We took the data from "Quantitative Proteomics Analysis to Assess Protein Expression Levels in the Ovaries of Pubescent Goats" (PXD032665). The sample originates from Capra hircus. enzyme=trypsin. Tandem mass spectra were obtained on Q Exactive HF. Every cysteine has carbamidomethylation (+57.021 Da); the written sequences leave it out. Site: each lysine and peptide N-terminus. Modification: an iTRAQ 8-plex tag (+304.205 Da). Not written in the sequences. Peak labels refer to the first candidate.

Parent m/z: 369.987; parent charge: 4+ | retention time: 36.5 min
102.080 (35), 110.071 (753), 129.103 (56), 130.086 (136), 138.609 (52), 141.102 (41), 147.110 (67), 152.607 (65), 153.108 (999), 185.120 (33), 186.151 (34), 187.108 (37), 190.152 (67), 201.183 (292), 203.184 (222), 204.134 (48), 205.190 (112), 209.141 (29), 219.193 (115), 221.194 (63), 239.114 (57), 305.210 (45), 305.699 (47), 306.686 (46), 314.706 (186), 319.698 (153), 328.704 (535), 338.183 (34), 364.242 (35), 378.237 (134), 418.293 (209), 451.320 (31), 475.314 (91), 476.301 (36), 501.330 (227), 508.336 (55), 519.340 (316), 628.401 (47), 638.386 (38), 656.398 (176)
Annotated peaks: 110.07 [Imm-H], 328.70 [b3 2+], 519.34 [b2], 501.33 [b2-H2O], 418.29 [b1], 656.40 [b3], 319.70 [b3-H2O 2+], 378.24 [b4 2+], 239.11 [TH internal], 508.34 [y2], 628.40 [a3], 305.21 [tag ion], 638.39 [b3-H2O], 476.30 [b6-H2O 2+], 338.18 [THV internal], 451.32 [y1]
Candidate peptides:
1. LTHVLTGK 0.99
PTMs: only the fixed ones
Calculated monoisotopic mass: 1475.9285 Da
Intensity explained: 49%
Bond coverage: 6 of 7